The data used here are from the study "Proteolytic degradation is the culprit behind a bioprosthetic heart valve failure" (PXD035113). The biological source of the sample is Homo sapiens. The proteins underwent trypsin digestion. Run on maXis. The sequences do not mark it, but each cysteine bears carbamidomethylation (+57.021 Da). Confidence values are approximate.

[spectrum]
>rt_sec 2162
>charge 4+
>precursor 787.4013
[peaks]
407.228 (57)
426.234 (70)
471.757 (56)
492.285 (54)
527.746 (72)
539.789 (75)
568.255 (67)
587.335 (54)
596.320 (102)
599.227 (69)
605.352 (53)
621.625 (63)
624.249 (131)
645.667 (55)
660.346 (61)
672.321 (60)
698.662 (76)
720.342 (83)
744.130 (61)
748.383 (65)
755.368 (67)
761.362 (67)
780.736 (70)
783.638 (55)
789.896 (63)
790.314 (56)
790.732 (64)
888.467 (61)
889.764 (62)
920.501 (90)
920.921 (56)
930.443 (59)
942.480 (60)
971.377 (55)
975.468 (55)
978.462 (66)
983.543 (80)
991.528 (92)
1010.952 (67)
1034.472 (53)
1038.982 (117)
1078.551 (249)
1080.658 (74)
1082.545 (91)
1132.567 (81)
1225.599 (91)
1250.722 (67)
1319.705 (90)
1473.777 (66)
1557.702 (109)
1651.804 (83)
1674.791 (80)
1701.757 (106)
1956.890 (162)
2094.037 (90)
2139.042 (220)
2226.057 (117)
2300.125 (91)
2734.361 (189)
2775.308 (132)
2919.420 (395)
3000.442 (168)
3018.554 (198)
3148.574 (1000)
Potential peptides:
1. KVADALTNAVAHVDDMPNALSALSDLHAHK + a sodium ion in place of a proton (+21.982 Da) (site open) (40%)
Precursor neutral mass: 3145.576 Da
Identified fragments: {"605.352": "y5", "920.501": "y8", "991.528": "y9", "1078.551": "y10", "539.789": "y10^2", "1473.777": "y14", "2919.420": "y28", "755.368": "y29^4", "407.228": "b8^2", "983.543": "b10", "492.285": "b10^2", "596.320": "b12^2", "978.462": "b19^2", "780.736": "b23^3", "3000.442": "b29", "2139.042": "b21-NH3", "2775.308": "b27-NH3"}